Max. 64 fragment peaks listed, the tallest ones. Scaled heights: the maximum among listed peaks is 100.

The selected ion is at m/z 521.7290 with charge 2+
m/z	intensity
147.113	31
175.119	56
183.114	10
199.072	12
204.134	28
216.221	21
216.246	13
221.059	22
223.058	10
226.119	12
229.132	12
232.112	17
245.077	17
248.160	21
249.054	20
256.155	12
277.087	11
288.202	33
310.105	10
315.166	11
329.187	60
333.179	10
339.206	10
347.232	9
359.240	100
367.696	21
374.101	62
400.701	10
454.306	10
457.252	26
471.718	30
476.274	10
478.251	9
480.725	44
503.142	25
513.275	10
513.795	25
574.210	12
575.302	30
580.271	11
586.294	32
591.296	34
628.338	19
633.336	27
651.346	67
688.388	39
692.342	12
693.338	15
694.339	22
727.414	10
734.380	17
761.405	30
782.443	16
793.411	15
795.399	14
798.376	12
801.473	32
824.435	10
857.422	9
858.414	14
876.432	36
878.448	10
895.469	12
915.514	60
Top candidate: EDM(ox)EYALR, probability 0.99
Modifications: oxidation on M3
Molecular formula: C43H67N11O17S
Theoretical neutral mass: 1041.4437 Da
Intensity explained: 28%
Order not shown by the fragments: E1-D2, E4-Y5
Explained peaks: 175.119 is y1, 288.202 is y2, 359.240 is y3, 651.346 is y5, 798.376 is y6, 245.077 is b2, 633.336 is y5-H2O, 734.380 is y6-CH4SO, 374.101 is b3-H2O, 503.142 is b4-H2O
Looks chimeric with: RKGDEVDGIDEVTK, charge 3, m/z 520.93; its peaks: 147.113 is y1, 248.160 is y2, 457.252 is b4, 476.274 is y4, 586.294 is b5, 591.296 is y5, 761.405 is y7, 876.432 is y8

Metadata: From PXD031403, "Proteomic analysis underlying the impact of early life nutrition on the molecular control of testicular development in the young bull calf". The sample was prepared from Bos taurus. Experimental condition: material: testes parenchyma. The proteins had been digested by trypsin. Spectra from Q Exactive, fragmentation method HCD.